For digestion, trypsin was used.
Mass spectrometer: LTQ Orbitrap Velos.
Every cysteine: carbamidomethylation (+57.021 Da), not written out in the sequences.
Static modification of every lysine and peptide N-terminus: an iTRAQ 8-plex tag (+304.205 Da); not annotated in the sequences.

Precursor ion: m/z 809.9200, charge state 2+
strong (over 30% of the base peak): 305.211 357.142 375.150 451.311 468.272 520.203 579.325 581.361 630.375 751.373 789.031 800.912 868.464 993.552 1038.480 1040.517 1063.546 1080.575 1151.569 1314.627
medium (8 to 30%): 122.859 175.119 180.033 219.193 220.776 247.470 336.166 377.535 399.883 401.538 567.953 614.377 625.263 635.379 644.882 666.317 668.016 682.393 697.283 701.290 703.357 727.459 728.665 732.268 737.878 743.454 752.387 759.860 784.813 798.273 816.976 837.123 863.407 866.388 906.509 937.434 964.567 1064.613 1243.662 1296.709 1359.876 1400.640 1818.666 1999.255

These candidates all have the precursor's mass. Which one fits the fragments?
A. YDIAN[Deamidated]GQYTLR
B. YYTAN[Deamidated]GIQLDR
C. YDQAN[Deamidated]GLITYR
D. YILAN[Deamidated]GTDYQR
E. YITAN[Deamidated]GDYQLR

(E)
Matched b and y ions by option: 3 for A, 3 for B, 3 for C, 5 for D and 11 for E.

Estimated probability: 99%
Ions assigned:
| m/z | ion |
|---|---|
| 175.119 | y1 |
| 305.211 | cleaved tag |
| 468.272 | b1 |
| 579.325 | y4 |
| 581.361 | b2 |
| 751.373 | y6 |
| 800.912 | precursor-18^2 |
| 866.388 | y7 |
| 868.464 | b5 |
| 937.434 | y8 |
| 1038.480 | y9 |
| 1040.517 | b7 |
| 1151.569 | y10 |
| 1314.627 | b9-17 |